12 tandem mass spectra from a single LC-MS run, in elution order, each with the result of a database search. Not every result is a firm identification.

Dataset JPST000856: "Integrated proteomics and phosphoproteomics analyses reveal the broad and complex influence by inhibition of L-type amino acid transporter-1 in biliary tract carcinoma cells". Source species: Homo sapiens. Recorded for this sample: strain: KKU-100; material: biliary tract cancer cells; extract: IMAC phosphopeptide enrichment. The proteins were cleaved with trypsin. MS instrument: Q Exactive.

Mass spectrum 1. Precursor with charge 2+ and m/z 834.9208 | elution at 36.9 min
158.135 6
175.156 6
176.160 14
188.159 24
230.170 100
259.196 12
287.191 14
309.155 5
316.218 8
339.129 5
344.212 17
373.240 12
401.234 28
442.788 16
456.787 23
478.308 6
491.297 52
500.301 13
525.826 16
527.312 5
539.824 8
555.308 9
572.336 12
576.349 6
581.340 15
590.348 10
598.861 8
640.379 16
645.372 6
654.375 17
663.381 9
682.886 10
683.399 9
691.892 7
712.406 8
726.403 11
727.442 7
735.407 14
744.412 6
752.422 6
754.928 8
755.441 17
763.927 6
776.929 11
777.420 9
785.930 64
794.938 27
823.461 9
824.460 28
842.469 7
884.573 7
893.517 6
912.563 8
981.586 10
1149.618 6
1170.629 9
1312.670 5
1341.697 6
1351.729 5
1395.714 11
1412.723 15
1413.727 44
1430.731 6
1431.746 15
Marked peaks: b1+ +[+229.1629]-G 287.19, b2+ +G 344.21, b3+ +G 401.23, b5+ +PG 555.31, b6+ +K[+229.1629] 912.56, b6++ 456.79, y10-H3PO4+ 1170.63, b7-H3PO4+ 981.59, b7-H3PO4++ 491.30, b8-H3PO4++ 539.82, b9-H3PO4++ 590.35, b10-H3PO4++ 654.38, b11-H3PO4++ 682.89, b12-H3PO4++ 726.40, a1+ 259.20, a2+ 316.22, a3+ 373.24, a5+ 527.31, a6+ 884.57, precursor-H3PO4++ 785.93, tag ion 230.17
Suggested sequence: [+229.1629]-GGGPGK[+229.1629]S[+79.9663]PTQGST (0.95)
Formula: C61[13C]8H116N17[15N]2O26P
Monoisotopic mass: 1667.8286 Da
Explained intensity: 47%
Bonds covered: 5 of 12
Species: Homo sapiens
Measured neutral mass: 1667.827 Da

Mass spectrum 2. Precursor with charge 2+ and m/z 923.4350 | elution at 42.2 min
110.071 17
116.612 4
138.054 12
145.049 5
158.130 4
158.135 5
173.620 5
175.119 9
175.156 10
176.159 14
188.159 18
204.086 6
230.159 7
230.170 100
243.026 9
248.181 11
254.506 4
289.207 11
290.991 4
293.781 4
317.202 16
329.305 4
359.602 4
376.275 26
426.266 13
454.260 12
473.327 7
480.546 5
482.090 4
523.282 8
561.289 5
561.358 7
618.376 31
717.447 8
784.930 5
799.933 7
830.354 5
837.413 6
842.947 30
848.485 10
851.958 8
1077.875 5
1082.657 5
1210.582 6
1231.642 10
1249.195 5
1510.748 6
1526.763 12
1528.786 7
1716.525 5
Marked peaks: y1+ +K[+229.1629] 376.28, y3+ +GQ 561.36, y4+ +G 618.38, y5+ +V 717.45, y6+ +M 848.49, b1+ +[+229.1629]-S 317.20, b2+ +H 454.26, b3-H3PO4+ 523.28, a1+ 289.21, a2+ 426.27, imm(H) 110.07, tag ion 230.17
Suggested sequence: [+229.1629]-SHS[+79.9663]M[+15.9949]ETMVGGQK[+229.1629] (0.80); alternatively [+229.1629]-SHSM[+15.9949]ET[+79.9663]MVGGQK[+229.1629] (0.15)
The site of the modification is ambiguous.
Species: Homo sapiens
Measured neutral mass: 1844.855 Da

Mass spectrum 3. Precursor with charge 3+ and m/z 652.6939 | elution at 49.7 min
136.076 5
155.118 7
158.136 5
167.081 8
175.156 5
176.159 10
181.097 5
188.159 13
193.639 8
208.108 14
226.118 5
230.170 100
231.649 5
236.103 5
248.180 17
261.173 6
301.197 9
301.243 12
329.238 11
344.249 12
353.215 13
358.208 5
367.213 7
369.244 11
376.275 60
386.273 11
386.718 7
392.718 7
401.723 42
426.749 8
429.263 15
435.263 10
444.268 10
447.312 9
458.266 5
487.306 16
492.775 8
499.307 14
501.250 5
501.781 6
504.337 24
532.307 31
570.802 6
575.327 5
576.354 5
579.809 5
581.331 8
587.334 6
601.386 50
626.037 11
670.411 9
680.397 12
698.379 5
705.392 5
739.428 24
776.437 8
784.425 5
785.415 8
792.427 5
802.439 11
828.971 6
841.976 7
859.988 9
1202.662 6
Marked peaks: y1+ +K[+229.1629] 376.28, y2+ +A 447.31, y3+ +E 576.35, y4+ +E 705.39, y5+ +A 776.44, y8++ +PEK[+229.1629] 680.40, b1+ +[+229.1629]-V 329.24, b3-H3PO4+ 499.31, a1+ 301.24, tag ion 230.17
Suggested sequence: [+229.1629]-VTS[+79.9663]PEK[+229.1629]AEEAK[+229.1629] (0.90); alternatively [+229.1629]-VT[+79.9663]SPEK[+229.1629]AEEAK[+229.1629] (0.10)
The site of the modification is ambiguous.
Formula: C74[13C]12H146N16[15N]3O29P
Monoisotopic mass: 1955.0585 Da
Explained intensity: 29%
Bonds covered: 7 of 10
Species: Homo sapiens
Measured neutral mass: 1955.060 Da

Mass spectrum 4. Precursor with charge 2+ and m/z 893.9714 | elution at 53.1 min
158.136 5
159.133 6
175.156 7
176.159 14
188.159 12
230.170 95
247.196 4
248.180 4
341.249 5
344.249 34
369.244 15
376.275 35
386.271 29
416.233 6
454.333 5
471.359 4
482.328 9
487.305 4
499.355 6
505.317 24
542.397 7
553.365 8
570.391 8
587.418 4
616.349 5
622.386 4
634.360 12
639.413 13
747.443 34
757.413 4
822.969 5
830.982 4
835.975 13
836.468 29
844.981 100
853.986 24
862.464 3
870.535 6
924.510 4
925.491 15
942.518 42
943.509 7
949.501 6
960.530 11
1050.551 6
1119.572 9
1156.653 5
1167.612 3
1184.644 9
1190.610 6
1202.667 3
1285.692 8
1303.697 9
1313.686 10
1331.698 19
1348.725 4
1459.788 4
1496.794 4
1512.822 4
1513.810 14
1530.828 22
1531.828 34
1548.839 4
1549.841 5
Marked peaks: y1+ +K[+229.1629] 376.28, y2+ +E 505.32, y3+ +E 634.36, y4+ +I 747.44, y5+ +D 862.46, y6+ +S 949.50, y7+ +T 1050.55, b1+ +[+229.1629]-R 386.27, b2+ +L 499.36, b3+ +A 570.39, y2-H2O+ 487.31, y3-H2O+ 616.35, y8-H3PO4+ 1119.57, y9-H3PO4+ 1190.61, y10-H3PO4+ 1303.70, b2-NH3+ 482.33, b3-NH3+ 553.37, b4-H3PO4+ 639.41, b7-H3PO4+ 942.52, b9-H3PO4+ 1184.64, b10-H3PO4+ 1313.69, a2+ 471.36, a3+ 542.40, precursor-H3PO4++ 844.98, tag ion 230.17
Suggested sequence: [+229.1629]-RLAS[+79.9663]TSDIEEK[+229.1629] (0.95)
Formula: C67[13C]8H130N17[15N]2O28P
Monoisotopic mass: 1785.9279 Da
Explained intensity: 56%
Bonds covered: 10 of 10
Species: Homo sapiens
Measured neutral mass: 1785.928 Da

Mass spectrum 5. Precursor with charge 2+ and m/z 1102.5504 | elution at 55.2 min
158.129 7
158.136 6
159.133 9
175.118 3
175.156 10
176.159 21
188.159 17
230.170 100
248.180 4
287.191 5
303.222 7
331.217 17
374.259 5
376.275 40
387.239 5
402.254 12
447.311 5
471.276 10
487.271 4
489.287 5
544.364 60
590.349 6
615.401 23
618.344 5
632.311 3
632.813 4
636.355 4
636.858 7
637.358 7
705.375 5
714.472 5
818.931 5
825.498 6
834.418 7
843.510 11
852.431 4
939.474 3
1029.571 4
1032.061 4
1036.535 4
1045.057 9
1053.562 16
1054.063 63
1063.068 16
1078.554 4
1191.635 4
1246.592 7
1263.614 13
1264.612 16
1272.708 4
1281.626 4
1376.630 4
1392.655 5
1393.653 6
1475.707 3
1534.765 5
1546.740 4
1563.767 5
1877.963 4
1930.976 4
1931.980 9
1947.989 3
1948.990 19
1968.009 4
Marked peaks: y1+ +K[+229.1629] 376.28, y2+ +A 447.31, y3+ +P 544.36, y4+ +A 615.40, y5+ +V 714.47, y6+ +E 843.51, y8+ +AD 1029.57, y10+ +SR 1272.71, y10++ 636.86, b1+ +[+229.1629]-T 331.22, b2+ +A 402.25, b3+ +S 489.29, b4+ +F 636.36, y6-H2O+ 825.50, b3-H2O+ 471.28, b4-H2O+ 618.34, b5-H3PO4+ 705.38, b6-H3PO4+ 834.42, b10-H3PO4+ 1263.61, b10-H3PO4++ 632.31, b11-H3PO4+ 1392.66, a1+ 303.22, a2+ 374.26, precursor-H3PO4++ 1053.56, tag ion 230.17, b10-H3PO4++ isotope 632.81, y10++ isotope 637.36, b10-H3PO4+ isotope 1264.61, b11-H3PO4+ isotope 1393.65
Suggested sequence: [+229.1629]-TASFS[+79.9663]ESRADEVAPAK[+229.1629] (0.85); alternatively [+229.1629]-TASFSES[+79.9663]RADEVAPAK[+229.1629] (0.10)
The site of the modification is ambiguous.
Formula: C86[13C]8H153N22[15N]2O34P
Monoisotopic mass: 2203.0928 Da
Explained intensity: 59%
Bonds covered: 12 of 15
Species: Homo sapiens
Measured neutral mass: 2203.086 Da

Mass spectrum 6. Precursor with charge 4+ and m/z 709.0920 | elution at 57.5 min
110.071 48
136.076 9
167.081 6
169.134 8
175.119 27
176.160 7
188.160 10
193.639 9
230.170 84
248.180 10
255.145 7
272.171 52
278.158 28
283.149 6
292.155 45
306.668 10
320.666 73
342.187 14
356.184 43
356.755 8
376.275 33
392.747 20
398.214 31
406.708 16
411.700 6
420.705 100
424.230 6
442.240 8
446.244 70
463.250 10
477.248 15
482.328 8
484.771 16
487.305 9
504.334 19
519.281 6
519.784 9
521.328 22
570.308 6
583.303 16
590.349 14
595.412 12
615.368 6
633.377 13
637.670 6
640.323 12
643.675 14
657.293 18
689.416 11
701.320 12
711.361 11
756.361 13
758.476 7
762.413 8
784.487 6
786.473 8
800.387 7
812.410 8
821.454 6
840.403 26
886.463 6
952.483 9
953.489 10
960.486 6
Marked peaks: y1+ +R 175.12, y2+ +P 272.17, b2+ +[+229.1629]-TD 446.24, b3+ +H 583.30, b3++ 292.16, b4+ +G 640.32, b4++ 320.67, b5+ +A 711.36, b5++ 356.18, b6+ +E 840.40, b6++ 420.71, b7+ +I 953.49, b7++ 477.25, y2-NH3+ 255.15, y4-H3PO4+ 442.24, y7-H3PO4+ 701.32, y8-H3PO4+ 800.39, b3-H2O++ 283.15, b6-H2O++ 411.70, b11-H3PO4++ 821.45, a6+ 812.41, YK[+229.1629] internal 521.33, imm(H) 110.07, imm(Y) 136.08, tag ion 230.17
Suggested sequence: [+229.1629]-TDHGAEIVYK[+229.1629]S[+79.9663]PVVSGDTS[+79.9663]PR (0.75); alternatively [+229.1629]-TDHGAEIVYK[+229.1629]S[+79.9663]PVVSGDT[+79.9663]SPR (0.10); alternatively [+229.1629]-TDHGAEIVY[+79.9663]K[+229.1629]SPVVSGDTS[+79.9663]PR (0.05); alternatively [+229.1629]-TDHGAEIVYK[+229.1629]S[+79.9663]PVVS[+79.9663]GDTSPR (0.05)
The site of the modification is ambiguous.
Species: Homo sapiens
Measured neutral mass: 2832.339 Da

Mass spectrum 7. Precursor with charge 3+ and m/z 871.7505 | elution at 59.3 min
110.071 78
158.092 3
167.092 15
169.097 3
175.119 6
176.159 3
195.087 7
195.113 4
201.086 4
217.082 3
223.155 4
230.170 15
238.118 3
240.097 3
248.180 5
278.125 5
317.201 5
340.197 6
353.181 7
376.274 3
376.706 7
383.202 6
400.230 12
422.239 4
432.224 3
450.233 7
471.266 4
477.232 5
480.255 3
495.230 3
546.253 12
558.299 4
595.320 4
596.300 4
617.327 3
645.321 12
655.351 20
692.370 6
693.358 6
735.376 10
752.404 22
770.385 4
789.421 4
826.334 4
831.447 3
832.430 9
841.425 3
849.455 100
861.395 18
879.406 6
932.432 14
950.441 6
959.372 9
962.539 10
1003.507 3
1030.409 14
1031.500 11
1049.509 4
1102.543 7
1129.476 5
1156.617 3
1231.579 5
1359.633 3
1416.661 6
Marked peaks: y1+ +R 175.12, y4+ +PAG 400.23, y5+ +A 471.27, y6+ +S 558.30, y7+ +P 655.35, y8+ +P 752.40, y8++ 376.71, y9+ +P 849.46, y10+ +L 962.54, y12+ +GH 1156.62, b1+ +[+229.1629]-S 317.20, b2+ +C[+57.0215] 477.23, b6+ 959.37, b7+ +A 1030.41, b8+ +V 1129.48, y1-NH3+ 158.09, y4-NH3+ 383.20, y8-NH3+ 735.38, y9-H2O+ 831.45, y9-NH3+ 832.43, b3-H3PO4+ 546.25, b4-H3PO4+ 645.32, b5-H2O+ 826.33, b6-H3PO4+ 861.40, b7-H3PO4+ 932.43, b8-H3PO4+ 1031.50, b9-H3PO4+ 1102.54, b10-H3PO4+ 1231.58, b11-H3PO4+ 1359.63, b12-H3PO4+ 1416.66, GH-CO internal 167.09, AP internal 169.10, GH internal 195.09, PP internal 195.11, AE internal 201.09, TD internal 217.08, PPSA internal 353.18, PPPSA internal 450.23, imm(H) 110.07, tag ion 230.17
Suggested sequence: [+229.1629]-SC[+57.0215]S[+79.9663]VTDAVAEQGHLPPPSAPAGR (0.98)
Formula: C104[13C]4H175N31[15N]O39PS
Monoisotopic mass: 2612.2257 Da
Explained intensity: 83%
Bonds covered: 14 of 22
Species: Homo sapiens
Measured neutral mass: 2612.230 Da

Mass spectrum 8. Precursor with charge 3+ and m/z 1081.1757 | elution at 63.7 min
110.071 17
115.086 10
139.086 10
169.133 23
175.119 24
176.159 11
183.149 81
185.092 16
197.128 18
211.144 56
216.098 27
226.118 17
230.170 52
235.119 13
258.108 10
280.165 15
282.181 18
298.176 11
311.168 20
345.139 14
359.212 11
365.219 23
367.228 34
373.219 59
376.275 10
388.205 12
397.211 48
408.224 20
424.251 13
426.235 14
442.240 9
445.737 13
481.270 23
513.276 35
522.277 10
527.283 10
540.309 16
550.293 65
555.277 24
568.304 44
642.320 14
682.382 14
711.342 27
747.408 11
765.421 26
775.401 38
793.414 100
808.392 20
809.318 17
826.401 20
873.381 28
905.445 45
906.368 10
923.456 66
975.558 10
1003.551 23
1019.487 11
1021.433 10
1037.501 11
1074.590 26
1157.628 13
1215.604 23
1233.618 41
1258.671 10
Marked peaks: y1+ +R 175.12, y3+ +PT 373.22, y9+ 1021.43, b1+ +[+229.1629]-H 367.23, b2+ +G 424.25, b3+ +G 481.27, b4+ +S 568.30, b6+ +PQ 793.41, b6++ 397.21, b7++ +P 445.74, b8+ +L 1003.55, b9+ +A 1074.59, y4-H3PO4+ 442.24, y5-H3PO4+ 513.28, y6-H3PO4+ 642.32, y7-H2O+ 809.32, y8-H3PO4+ 826.40, y8-H2O+ 906.37, y9-H3PO4+ 923.46, y10-H3PO4+ 1037.50, y12-H3PO4+ 1233.62, b4-H2O+ 550.29, b6-H2O+ 775.40, b6-H2O++ 388.21, b10-H2O+ 1157.63, b11-H3PO4+ 1258.67, a4+ 540.31, a6+ 765.42, a8+ 975.56, PV-CO internal 169.13, PL-CO internal 183.15, SP internal 185.09, PV internal 197.13, PL internal 211.14, SQ internal 216.10, PQ internal 226.12, QE internal 258.11, PLS-H2O internal 280.17, PLA internal 282.18, PLS internal 298.18, PVN internal 311.17, SQE internal 345.14, PVNP internal 408.22, PLSQ internal 426.24, PLSQE internal 555.28, imm(H) 110.07, tag ion 230.17
Suggested sequence: [+229.1629]-HGGSPQPLATT[+79.9663]PLSQEPVNPPSEAS[+79.9663]PTR (0.70); alternatively [+229.1629]-HGGSPQPLAT[+79.9663]TPLSQEPVNPPSEAS[+79.9663]PTR (0.15); alternatively [+229.1629]-HGGSPQPLATTPLS[+79.9663]QEPVNPPSEAS[+79.9663]PTR (0.15)
The site of the modification is ambiguous.
Species: Homo sapiens
Measured neutral mass: 3240.505 Da

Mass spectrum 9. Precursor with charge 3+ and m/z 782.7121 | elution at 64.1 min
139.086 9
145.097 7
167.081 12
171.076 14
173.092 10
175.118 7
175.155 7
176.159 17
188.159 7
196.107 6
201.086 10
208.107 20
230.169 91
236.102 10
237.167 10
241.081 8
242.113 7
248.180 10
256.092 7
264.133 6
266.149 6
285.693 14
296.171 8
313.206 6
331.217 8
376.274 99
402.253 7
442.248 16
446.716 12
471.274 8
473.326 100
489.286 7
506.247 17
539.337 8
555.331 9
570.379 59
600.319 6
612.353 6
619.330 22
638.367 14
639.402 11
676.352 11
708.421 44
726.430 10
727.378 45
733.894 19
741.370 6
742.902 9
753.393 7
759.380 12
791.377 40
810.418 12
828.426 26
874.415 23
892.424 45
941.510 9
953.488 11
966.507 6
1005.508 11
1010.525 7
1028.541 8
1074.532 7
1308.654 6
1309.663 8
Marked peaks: y1+ +K[+229.1629] 376.27, y2+ +P 473.33, y2++ 237.17, y3+ +P 570.38, y3++ 285.69, b2+ +[+229.1629]-M[+15.9949]E 506.25, b3+ +I 619.33, b4+ +G 676.35, b5+ +D 791.38, b6+ +T 892.42, b7+ +L 1005.51, y4-H3PO4+ 639.40, y5-H3PO4+ 726.43, b2-CH4SO+ 442.25, b3-CH4SO+ 555.33, b4-CH4SO+ 612.35, b5-CH4SO+ 727.38, b6-CH4SO+ 828.43, b6-H2O+ 874.42, b7-CH4SO+ 941.51, b8-CH4SO+ 1028.54, b8-H2O+ 1074.53, TA-CO internal 145.10, TA internal 173.09, AE internal 201.09, tag ion 230.17
Suggested sequence: [+229.1629]-M[+15.9949]EIGDTLSTAEESS[+79.9663]PPK[+229.1629] (0.90); alternatively [+229.1629]-M[+15.9949]EIGDTLSTAEES[+79.9663]SPPK[+229.1629] (0.10)
The site of the modification is ambiguous.
Formula: C90[13C]8H163N20[15N]2O39PS
Monoisotopic mass: 2345.1115 Da
Explained intensity: 65%
Bonds covered: 9 of 16
Species: Homo sapiens
Measured neutral mass: 2345.114 Da

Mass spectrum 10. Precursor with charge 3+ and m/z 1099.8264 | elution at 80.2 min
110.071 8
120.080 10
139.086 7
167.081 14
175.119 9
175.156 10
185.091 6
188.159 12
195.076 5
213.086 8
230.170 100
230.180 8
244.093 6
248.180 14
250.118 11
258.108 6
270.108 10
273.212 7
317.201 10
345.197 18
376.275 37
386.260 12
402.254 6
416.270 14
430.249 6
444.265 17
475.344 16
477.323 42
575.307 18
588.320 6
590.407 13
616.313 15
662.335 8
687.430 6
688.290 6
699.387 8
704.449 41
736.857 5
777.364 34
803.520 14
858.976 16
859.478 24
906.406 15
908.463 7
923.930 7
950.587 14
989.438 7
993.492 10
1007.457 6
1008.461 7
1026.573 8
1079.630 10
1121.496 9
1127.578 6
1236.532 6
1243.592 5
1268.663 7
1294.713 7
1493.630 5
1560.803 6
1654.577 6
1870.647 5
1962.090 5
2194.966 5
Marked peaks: y1+ +K[+229.1629] 376.28, y2+ +T 477.32, y3+ +I 590.41, y4+ +N 704.45, y5+ +V 803.52, y6+ +F 950.59, y7+ +E 1079.63, y9+ +SQ 1294.71, b1+ +[+229.1629]-D 345.20, b2+ +V 444.27, y4-NH3+ 687.43, a1+ 317.20, a2+ 416.27, imm(F) 120.08, tag ion 230.17
Suggested sequence: [+229.1629]-DVM[+15.9949]S[+79.9663]DETNNEETESPSQEFVNITK[+229.1629] (0.35); alternatively [+229.1629]-DVM[+15.9949]SDETNNEETES[+79.9663]PSQEFVNITK[+229.1629] (0.25); alternatively [+229.1629]-DVM[+15.9949]SDET[+79.9663]NNEETESPSQEFVNITK[+229.1629] (0.20); alternatively [+229.1629]-DVM[+15.9949]SDETNNEET[+79.9663]ESPSQEFVNITK[+229.1629] (0.05)
The site of the modification is ambiguous.
Species: Homo sapiens
Measured neutral mass: 3296.457 Da

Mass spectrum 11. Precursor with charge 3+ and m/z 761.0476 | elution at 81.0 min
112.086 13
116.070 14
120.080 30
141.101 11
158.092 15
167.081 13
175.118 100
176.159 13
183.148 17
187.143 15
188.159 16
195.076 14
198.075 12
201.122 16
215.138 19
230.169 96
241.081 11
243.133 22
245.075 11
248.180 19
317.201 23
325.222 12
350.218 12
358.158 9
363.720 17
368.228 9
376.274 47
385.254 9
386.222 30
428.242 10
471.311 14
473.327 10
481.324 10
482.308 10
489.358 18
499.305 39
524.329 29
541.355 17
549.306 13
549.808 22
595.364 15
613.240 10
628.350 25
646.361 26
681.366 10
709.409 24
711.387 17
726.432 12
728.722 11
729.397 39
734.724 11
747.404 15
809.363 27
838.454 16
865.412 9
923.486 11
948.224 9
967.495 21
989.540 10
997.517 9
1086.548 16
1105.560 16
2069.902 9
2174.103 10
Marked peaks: y1+ +R 175.12, y4+ +PLR 541.36, y6+ +NA 726.43, y6++ 363.72, y7++ +E 428.24, y9++ +IE 549.31, b1+ +[+229.1629]-S 317.20, y1-NH3+ 158.09, y4-NH3+ 524.33, y5-NH3+ 595.36, y6-NH3+ 709.41, y7-NH3+ 838.45, y8-NH3+ 967.50, b2-H3PO4+ 386.22, b3-H3PO4+ 499.31, b4-H3PO4+ 628.35, b5-H3PO4+ 729.40, b5-H2O+ 809.36, b8-H3PO4+ 1086.55, TL-CO internal 187.14, TL internal 215.14, LE internal 243.13, ED internal 245.08, LED internal 358.16, imm(R-NH3) 112.09, tag ion 230.17
Suggested sequence: [+229.1629]-SS[+79.9663]LETLEDIEENAPLRR (0.85); alternatively [+229.1629]-SSLET[+79.9663]LEDIEENAPLRR (0.05)
The site of the modification is ambiguous.
Formula: C90[13C]4H159N25[15N]O37P
Monoisotopic mass: 2280.1202 Da
Explained intensity: 55%
Bonds covered: 6 of 16
Species: Homo sapiens
Measured neutral mass: 2280.121 Da

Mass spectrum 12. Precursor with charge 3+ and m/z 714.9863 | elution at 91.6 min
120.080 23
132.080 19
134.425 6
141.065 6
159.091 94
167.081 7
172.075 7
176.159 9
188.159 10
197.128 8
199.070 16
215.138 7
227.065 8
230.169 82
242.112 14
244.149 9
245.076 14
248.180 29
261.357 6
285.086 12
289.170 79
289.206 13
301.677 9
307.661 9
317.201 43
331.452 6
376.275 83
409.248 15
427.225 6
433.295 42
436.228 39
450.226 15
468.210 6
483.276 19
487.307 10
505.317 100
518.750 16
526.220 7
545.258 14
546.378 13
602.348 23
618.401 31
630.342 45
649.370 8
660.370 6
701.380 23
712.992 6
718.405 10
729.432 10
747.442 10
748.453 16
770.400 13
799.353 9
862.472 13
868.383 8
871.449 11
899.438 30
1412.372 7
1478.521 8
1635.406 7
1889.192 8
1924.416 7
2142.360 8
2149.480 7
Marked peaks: y1+ +K[+229.1629] 376.28, y2+ +E 505.32, y3+ +I 618.40, y4+ +E 747.44, y5+ +D 862.47, b1+ +[+229.1629]-S 317.20, b5+ 799.35, y2-H2O+ 487.31, y4-H2O+ 729.43, b3-H3PO4+ 483.28, b4-H3PO4+ 630.34, b5-H3PO4+ 701.38, b6-H3PO4+ 868.38, a1+ 289.21, DE-H2O internal 227.07, DE internal 245.08, imm(F) 120.08, imm(W) 159.09, tag ion 230.17
Suggested sequence: [+229.1629]-SPS[+79.9663]FAS[+79.9663]EWDEIEK[+229.1629] (0.99)
Formula: C84[13C]8H139N17[15N]2O35P2
Monoisotopic mass: 2141.9365 Da
Explained intensity: 51%
Bonds covered: 7 of 12
Species: Homo sapiens
Measured neutral mass: 2141.937 Da